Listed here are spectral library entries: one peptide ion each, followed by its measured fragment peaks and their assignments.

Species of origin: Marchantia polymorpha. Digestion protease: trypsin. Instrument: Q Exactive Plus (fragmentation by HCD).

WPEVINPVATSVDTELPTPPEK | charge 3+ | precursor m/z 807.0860
120.080	16	?
136.075	7	?
147.112	9	y1
159.091	8	immonium W
169.133	11	?
171.112	9	int(VA)
326.170	8	y6-NH3++
328.112	7	?
342.164	8	?
373.206	9	y3
418.716	17	?
454.253	22	?
468.251	30	?
470.258	100	y4
503.769	24	?
545.286	8	?
553.296	8	y5-H2O
571.300	9	y5
579.797	20	?
581.291	7	?
588.804	15	?
625.328	11	b5
638.336	11	?
650.350	13	y6-H2O
668.358	65	y6
722.346	7	b6-NH3
739.372	63	b6
781.444	26	y7
782.436	7	?
910.477	11	y8
935.493	20	b8
978.473	9	?
1006.533	14	b9
1011.522	15	y9
1108.550	9	y10-H2O
1126.557	43	y10
1176.601	13	b11-H2O
1225.621	13	y11
1312.648	7	y12
1484.715	7	?
Posterior probability: 95%

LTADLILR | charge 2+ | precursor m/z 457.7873
101.071	17	?
120.081	12	?
129.066	12	?
129.102	10	?
136.075	7	?
142.122	22	?
145.061	8	?
147.113	7	?
152.107	11	?
169.133	8	?
175.118	18	y1
185.128	13	?
187.144	49	a2
197.128	25	b2-H2O
198.087	16	?
215.114	8	?
215.139	25	b2
216.097	25	?
233.124	8	?
242.149	17	?
255.108	11	?
268.165	8	b3-H2O
273.119	16	?
288.202	8	y2
311.170	10	?
326.145	26	?
329.182	8	?
344.155	24	?
394.208	10	?
401.286	11	y3
412.218	14	?
422.202	17	?
429.244	10	?
439.228	18	?
440.215	7	?
514.370	38	y4
629.397	31	y5
700.433	100	y6
801.481	53	y7
811.466	11	?
Posterior probability: 99%

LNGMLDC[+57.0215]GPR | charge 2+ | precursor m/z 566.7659
120.080	22	?
129.102	18	?
131.117	18	?
136.075	32	?
147.112	14	?
175.119	27	y1
183.112	28	?
183.148	16	?
193.096	46	?
197.128	14	?
200.138	18	a2
201.122	13	?
207.112	14	?
211.108	23	b2-NH3
215.138	46	?
216.097	14	?
221.092	20	?
228.134	38	b2
285.155	34	b3
317.191	16	?
323.170	64	?
329.190	13	y3
432.220	21	?
461.759	14	?
489.222	56	y4
510.282	14	?
561.261	36	?
577.291	22	?
604.249	66	y5
674.347	21	?
678.336	30	?
717.331	92	y6
788.386	22	?
825.417	17	?
848.367	18	y7
889.436	30	?
905.393	100	y8
912.439	25	?
922.505	26	?
1019.435	37	y9
Posterior probability: 99%

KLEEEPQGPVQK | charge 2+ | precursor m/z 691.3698
101.071	7	immonium Q
101.108	10	a1
129.102	100	y1-H2O
130.086	7	y1-NH3
147.113	25	y1
175.119	5	?
195.112	6	?
197.165	6	?
213.123	11	?
218.150	5	?
224.174	6	b2-H2O
225.160	8	b2-NH3
240.134	8	?
242.186	12	b2
243.135	6	int(LE)
257.160	12	y2-H2O
258.145	21	y2-NH3
259.093	5	int(EE)
275.170	14	y2
325.188	5	int(PVQ)
353.212	5	b3-H2O
371.227	9	b3
471.293	15	y4
479.260	5	int(PQGPV)
528.314	20	y5
607.319	8	int(PQGPVQ)
629.316	18	b5
681.810	11	?
682.864	19	p-NH3++
753.423	63	y7
854.418	9	b7
864.447	6	y8-H2O
882.461	15	y8
911.438	12	b8
1011.510	20	y9
1107.560	20	b10
1140.551	42	y10
1141.537	11	?
1235.605	12	b11
1253.635	31	y11
Posterior probability: 99%

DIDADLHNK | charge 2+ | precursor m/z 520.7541
110.071	7	immonium H
129.102	3	y1-H2O
130.086	2	y1-NH3
136.076	2	?
141.102	5	?
147.113	2	y1
156.102	3	?
159.077	2	int(DA-CO)
167.055	1	?
175.119	1	?
183.112	3	?
187.071	2	int(DA)
201.123	100	a2
229.118	15	b2
251.149	1	int(LH)
252.108	3	int(HN)
261.155	7	y2
299.061	3	?
301.059	1	?
302.098	2	int(DAD)
344.144	6	b3
349.181	1	y6++
366.176	2	int(DLH)
381.186	2	y3-NH3
398.215	8	y3
406.697	5	y7++
437.216	1	int(ADLH)
484.773	2	?
511.298	8	y4
524.246	3	?
552.241	7	?
626.325	6	y5
666.283	4	?
667.271	2	?
696.423	1	?
697.355	10	y6
794.378	3	y7-H2O
795.363	4	y7-NH3
812.388	36	y7
871.487	3	?
Posterior probability: 99%